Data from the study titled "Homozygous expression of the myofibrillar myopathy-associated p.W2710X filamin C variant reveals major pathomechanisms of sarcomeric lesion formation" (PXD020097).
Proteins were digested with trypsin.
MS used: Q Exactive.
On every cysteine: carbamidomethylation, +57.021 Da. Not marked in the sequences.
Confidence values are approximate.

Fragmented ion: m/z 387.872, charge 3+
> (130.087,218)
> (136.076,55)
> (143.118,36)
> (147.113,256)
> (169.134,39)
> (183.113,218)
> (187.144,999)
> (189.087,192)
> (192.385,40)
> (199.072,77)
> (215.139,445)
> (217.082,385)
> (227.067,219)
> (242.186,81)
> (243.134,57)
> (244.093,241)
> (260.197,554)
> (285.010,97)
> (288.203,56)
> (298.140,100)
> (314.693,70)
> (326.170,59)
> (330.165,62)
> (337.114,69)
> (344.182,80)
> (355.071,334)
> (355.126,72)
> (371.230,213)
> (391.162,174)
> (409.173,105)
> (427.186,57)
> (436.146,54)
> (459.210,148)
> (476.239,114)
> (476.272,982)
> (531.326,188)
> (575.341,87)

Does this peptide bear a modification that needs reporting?
No modification to report.

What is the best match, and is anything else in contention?
TLEDQVSELK
Certainty: 0.99
Other possibilities: none in contention

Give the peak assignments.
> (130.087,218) y1-NH3
> (136.076,55) none
> (143.118,36) none
> (147.113,256) y1
> (169.134,39) none
> (183.113,218) none
> (187.144,999) a2
> (189.087,192) int SE-CO
> (192.385,40) none
> (199.072,77) int SE-H2O
> (215.139,445) b2
> (217.082,385) int SE
> (227.067,219) none
> (242.186,81) y2-H2O
> (243.134,57) int LE
> (244.093,241) int DQ
> (260.197,554) y2
> (285.010,97) none
> (288.203,56) none
> (298.140,100) none
> (314.693,70) none
> (326.170,59) b3-H2O
> (330.165,62) int SEL
> (337.114,69) none
> (344.182,80) b3
> (355.071,334) none
> (355.126,72) none
> (371.230,213) y3-H2O
> (391.162,174) none
> (409.173,105) none
> (427.186,57) none
> (436.146,54) none
> (459.210,148) b4
> (476.239,114) none
> (476.272,982) y4
> (531.326,188) none
> (575.341,87) y5

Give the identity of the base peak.
m/z 187.144 is labelled a2, which refers to the first 2 residues (TL), charge 1+, minus CO.

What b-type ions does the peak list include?
b2, b3 and b4.